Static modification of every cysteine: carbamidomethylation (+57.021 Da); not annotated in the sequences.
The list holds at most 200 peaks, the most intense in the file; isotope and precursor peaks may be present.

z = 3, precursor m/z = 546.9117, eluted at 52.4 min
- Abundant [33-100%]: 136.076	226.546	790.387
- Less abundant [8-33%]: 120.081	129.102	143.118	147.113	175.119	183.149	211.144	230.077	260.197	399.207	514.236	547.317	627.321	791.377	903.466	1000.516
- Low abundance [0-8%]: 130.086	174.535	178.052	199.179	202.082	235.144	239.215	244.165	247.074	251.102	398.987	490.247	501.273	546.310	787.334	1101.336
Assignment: NDMDYPIYIDSHR (very high, 99%)
Modified residues: none
Chemical formula: C71H103N19O24S
Intensity explained: 47%
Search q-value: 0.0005
Protein match: Thioredoxin domain-containing protein (FOMPIDRAFT_40806, S8EDP7)
Location: 180-192
Measured neutral mass: 1637.713 Da
Matched peaks:
| m/z | ion |
|---|---|
| 136.076 | Imm-Y |
| 175.119 | y1 |
| 183.149 | int(PI-CO) |
| 202.082 | a2 |
| 211.144 | int(PI) |
| 230.077 | b2 |
| 247.074 | int(DM) |
| 399.207 | y3 |
| 514.236 | y4 |
| 627.321 | y5 |
| 790.387 | y6 |
| 903.466 | y7 |
| 1000.516 | y8 |

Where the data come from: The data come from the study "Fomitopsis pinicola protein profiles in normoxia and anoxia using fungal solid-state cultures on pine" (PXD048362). The origin of the sample is Fomitopsis pinicola. The proteins had been digested by trypsin. Acquired on Orbitrap Exploris 480.